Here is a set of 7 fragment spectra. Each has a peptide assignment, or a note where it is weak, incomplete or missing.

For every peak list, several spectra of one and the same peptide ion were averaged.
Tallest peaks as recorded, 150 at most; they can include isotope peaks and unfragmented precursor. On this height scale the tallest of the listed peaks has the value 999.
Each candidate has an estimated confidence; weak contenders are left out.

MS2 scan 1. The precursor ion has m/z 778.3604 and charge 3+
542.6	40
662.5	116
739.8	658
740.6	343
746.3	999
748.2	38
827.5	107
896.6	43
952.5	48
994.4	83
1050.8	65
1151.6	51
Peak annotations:
| m/z | ion |
|---|---|
| 896.6 | b15^2+ |
| 827.5 | b7-H2O |
Peptide call: RESIMEVPEVNC[Carbamidomethyl]PHIDIS[Phospho]K (45%); alternatively RES[Phospho]IMEVPEVNC[Carbamidomethyl]PHIDISK (10%); alternatively anything else (45%)
The doubt is over which residue is modified.

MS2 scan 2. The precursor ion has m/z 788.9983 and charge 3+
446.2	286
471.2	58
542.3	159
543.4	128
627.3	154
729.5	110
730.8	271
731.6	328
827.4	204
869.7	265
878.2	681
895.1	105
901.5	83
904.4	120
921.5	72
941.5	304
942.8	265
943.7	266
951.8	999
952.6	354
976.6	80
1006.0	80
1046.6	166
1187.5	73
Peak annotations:
| m/z | ion |
|---|---|
| 827.4 | y6 |
| 941.5 | y7 |
| 471.2 | y7^2+ |
| 878.2 | y14^2+ |
| 951.8 | y15^2+ |
| 729.5 | y6-H3PO4 |
| 446.2 | b4-H2O |
| 1046.6 | b9-H2O |
| 901.5 | b15-H2O^2+ |
Peptide call: EGNYFDKPLDNMNS[Phospho]NELER (60%); alternatively anything else (40%)

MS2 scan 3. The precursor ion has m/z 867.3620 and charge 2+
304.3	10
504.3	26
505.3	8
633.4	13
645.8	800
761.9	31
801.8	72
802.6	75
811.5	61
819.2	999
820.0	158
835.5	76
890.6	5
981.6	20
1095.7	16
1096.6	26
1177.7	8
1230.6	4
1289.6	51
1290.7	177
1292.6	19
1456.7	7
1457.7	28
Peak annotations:
| m/z | ion |
|---|---|
| 304.3 | y2 |
| 504.3 | y4 |
| 633.4 | y5 |
| 1289.6 | y11 |
| 645.8 | y11^2+ |
| 1456.7 | y12 |
| 1230.6 | b10 |
| 802.6 | b7-H3PO4 |
| 505.3 | y4 M+1 |
Peptide call: NYS[Phospho]PPNFSNESIER (95%)
Matched intensity: 37%; Residues the ladder does not order: N1-Y2, P4-N9, S11-I12, E13-R14

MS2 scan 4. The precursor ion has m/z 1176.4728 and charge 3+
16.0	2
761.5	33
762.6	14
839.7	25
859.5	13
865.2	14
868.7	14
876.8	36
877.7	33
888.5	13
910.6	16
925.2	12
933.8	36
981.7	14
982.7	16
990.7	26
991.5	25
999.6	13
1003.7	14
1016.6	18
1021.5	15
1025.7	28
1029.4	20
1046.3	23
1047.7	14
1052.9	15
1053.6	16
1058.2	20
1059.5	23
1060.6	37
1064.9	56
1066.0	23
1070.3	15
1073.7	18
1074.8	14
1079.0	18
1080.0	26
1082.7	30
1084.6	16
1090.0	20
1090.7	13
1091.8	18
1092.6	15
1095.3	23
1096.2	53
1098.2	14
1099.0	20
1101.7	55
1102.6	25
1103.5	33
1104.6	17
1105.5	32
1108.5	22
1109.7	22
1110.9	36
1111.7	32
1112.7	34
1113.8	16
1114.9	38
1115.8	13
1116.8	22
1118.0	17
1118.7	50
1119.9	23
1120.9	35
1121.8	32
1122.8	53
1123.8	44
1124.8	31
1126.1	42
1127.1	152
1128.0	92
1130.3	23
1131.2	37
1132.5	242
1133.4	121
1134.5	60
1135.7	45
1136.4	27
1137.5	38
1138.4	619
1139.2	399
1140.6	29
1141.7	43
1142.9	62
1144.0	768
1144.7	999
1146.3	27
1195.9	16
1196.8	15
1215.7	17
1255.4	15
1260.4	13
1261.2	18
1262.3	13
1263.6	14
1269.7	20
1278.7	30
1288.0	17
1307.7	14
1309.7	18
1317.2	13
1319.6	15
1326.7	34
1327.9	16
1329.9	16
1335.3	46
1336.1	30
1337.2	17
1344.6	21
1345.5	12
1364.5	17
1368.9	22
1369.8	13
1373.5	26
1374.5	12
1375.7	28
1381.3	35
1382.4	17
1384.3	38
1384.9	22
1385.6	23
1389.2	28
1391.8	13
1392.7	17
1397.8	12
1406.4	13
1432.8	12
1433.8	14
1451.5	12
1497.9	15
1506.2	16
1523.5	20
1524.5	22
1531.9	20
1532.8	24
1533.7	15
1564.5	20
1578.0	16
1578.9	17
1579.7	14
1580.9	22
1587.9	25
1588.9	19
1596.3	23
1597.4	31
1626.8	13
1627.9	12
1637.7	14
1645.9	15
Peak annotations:
| m/z | ion |
|---|---|
| 761.5 | y6 |
| 1110.9 | y18^2+ |
| 1373.5 | y22^2+ |
| 1580.9 | y26^2+ |
| 1523.5 | b13 |
| 876.8 | b15^2+ |
| 990.7 | b17^2+ |
| 1131.2 | b19^2+ |
| 1326.7 | b22^2+ |
| 1384.3 | b23^2+ |
| 1389.2 | y23-H3PO4^2+ |
| 1596.3 | y27-H3PO4^2+ |
| 1335.3 | b23-H3PO4^2+ |
| 1144.0 | p-H3PO4^3+ |
| 762.6 | y6 M+1 |
| 1524.5 | b13 M+1 |
Peptide call: THEGNNEKHEMSENDINS[Phospho]NNNYDNNKEEK (80%); alternatively THEGNNEKHEMS[Phospho]ENDINSNNNYDNNKEEK (15%)
The doubt is over which residue is modified.

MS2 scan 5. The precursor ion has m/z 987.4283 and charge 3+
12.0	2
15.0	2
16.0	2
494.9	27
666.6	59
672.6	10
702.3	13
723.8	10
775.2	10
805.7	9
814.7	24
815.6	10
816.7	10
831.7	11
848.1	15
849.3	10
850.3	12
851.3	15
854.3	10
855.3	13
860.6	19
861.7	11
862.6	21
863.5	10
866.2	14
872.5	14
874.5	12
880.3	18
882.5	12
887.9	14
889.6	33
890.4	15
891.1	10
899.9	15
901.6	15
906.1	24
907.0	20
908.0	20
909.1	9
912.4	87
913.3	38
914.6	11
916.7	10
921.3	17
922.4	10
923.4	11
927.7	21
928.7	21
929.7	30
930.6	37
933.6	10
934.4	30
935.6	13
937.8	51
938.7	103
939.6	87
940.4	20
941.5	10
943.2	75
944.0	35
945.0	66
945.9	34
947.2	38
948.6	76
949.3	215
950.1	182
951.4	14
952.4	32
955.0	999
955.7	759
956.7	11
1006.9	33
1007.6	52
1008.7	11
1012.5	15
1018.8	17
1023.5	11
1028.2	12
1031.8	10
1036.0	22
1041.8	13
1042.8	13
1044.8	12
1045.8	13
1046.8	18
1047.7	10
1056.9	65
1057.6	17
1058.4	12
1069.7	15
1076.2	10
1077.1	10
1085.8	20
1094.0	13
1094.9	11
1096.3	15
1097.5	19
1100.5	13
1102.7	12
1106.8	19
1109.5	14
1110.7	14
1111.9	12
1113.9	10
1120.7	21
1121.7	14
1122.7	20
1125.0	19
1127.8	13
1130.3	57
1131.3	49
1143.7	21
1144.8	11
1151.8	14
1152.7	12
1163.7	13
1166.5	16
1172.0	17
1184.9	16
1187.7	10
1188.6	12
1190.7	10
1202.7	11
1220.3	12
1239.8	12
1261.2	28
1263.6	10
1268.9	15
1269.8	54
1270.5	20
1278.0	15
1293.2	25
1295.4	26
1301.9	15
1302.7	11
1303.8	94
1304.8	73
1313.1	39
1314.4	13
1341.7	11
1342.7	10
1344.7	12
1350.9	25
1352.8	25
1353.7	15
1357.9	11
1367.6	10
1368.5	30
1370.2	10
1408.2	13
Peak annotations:
| m/z | ion |
|---|---|
| 862.6 | y14^2+ |
| 1006.9 | y17^2+ |
| 1130.3 | y19^2+ |
| 1352.8 | y22^2+ |
| 945.0 | y23^3+ |
| 948.6 | b7 |
| 1350.9 | b22^2+ |
| 1303.8 | y22-H3PO4^2+ |
| 912.4 | y23-H3PO4^3+ |
| 937.8 | b16-H3PO4^2+ |
| 955.0 | p-H3PO4^3+ |
Peptide call: KKS[Phospho]YDFVGTMNYDNNDC[Carbamidomethyl]RPNSINK (95%)
Matched intensity: 29%; Residues the ladder does not order: S3-D5, F6-V7, G8-M10, N11-I22, N23-K24

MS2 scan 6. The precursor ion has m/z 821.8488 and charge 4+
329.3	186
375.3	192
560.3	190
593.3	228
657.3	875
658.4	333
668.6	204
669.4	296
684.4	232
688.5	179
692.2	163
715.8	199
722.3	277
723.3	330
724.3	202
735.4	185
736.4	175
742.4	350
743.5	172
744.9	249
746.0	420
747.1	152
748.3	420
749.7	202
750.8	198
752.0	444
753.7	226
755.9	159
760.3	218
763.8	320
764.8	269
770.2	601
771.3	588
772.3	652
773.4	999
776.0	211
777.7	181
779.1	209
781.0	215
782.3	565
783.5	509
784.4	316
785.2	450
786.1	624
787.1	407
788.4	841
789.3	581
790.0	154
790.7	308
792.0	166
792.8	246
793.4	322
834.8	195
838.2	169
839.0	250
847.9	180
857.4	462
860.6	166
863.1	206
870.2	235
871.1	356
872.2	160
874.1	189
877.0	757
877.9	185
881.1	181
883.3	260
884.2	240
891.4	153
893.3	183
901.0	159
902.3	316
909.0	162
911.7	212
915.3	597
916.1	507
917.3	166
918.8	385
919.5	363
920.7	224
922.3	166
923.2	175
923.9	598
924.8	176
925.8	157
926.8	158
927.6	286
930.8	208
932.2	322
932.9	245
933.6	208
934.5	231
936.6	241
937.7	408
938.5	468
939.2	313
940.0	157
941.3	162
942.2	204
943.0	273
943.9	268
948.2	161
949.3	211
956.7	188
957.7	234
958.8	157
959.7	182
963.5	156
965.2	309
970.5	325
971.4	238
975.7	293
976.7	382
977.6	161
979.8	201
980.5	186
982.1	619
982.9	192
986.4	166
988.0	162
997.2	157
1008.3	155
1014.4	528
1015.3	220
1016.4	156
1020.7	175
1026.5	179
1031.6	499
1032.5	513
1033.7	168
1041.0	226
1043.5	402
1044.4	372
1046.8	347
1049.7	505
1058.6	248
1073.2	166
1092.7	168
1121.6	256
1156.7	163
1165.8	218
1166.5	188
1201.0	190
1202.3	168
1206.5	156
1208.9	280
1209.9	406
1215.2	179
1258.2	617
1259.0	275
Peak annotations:
| m/z | ion |
|---|---|
| 375.3 | y3 |
| 772.3 | y6 |
| 1032.5 | y8 |
| 918.8 | y16^2+ |
| 1121.6 | y19^2+ |
| 1258.2 | y22^2+ |
| 857.4 | b8 |
| 1043.5 | b10 |
| 1206.5 | b11 |
| 923.2 | b17^2+ |
| 1058.6 | b20^2+ |
| 329.3 | b6^2+ or y5^2+ |
| 657.3 | y5 or b6 |
| 877.0 | y23^3+ or b24^3+ |
| 883.3 | y15^2+ or y7-H2O |
| 1033.7 | y8 M+1 |
Peptide call: RGTNNNISGEYQNASHTIASHMEDDS[Phospho]PMK (95%)
Matched intensity: 15%; Residues the ladder does not order: R1-I7, G9-E10, Q12-N13, A14-T17, I18-S20, M22-E23, D24-S26, P27-K29

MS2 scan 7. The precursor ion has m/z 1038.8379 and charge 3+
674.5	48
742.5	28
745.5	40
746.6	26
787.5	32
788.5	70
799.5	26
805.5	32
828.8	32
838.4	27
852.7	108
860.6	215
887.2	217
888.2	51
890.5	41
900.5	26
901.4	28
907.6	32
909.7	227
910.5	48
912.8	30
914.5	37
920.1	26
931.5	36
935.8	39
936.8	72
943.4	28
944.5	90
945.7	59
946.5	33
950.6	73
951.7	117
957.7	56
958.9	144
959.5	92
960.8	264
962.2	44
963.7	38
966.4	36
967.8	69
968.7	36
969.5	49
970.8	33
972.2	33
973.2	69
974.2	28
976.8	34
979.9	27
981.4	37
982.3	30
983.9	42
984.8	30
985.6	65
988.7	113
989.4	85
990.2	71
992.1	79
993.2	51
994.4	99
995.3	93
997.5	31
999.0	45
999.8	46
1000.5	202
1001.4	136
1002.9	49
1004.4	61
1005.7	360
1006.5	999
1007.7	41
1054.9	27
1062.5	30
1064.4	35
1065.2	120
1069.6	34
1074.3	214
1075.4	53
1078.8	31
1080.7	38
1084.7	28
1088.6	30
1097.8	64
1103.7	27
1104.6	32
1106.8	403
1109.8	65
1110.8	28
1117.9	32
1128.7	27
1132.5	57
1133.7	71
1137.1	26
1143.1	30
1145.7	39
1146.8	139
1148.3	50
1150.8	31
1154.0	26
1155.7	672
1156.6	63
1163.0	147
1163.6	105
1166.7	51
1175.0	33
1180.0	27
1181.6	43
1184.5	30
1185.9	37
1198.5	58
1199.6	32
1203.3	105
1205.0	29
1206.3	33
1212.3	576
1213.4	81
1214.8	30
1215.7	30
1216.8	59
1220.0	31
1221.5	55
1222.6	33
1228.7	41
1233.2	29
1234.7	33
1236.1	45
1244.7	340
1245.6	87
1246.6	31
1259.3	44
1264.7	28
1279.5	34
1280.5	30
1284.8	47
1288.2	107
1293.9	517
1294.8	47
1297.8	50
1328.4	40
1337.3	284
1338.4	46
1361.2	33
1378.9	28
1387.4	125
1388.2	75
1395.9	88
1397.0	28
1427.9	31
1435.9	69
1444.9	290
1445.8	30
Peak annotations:
| m/z | ion |
|---|---|
| 909.7 | y14^2+ |
| 958.9 | y15^2+ |
| 1074.3 | y17^2+ |
| 1155.7 | y18^2+ |
| 1212.3 | y19^2+ |
| 1293.9 | y20^2+ |
| 1337.3 | y21^2+ |
| 1444.9 | y23^2+ |
| 805.5 | b7 |
| 960.8 | y16-H3PO4^2+ |
| 1106.8 | y18-H3PO4^2+ |
| 1146.8 | y18-H2O^2+ |
| 1203.3 | y19-H2O^2+ |
| 1244.7 | y20-H3PO4^2+ |
| 1288.2 | y21-H3PO4^2+ |
| 1395.9 | y23-H3PO4^2+ |
| 1006.5 | p-H3PO4^3+ |
Peptide call: IINTSYLYETVPEYIVLDKKES[Phospho]C[Carbamidomethyl]EK (99%)
Matched intensity: 43%; Residues the ladder does not order: N3-T4, E9-T10, P12-K25

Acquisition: The analysed material came from Plasmodium falciparum. Fragmentation was done with CID. Expect fragment mass errors of up to 0.5 m/z.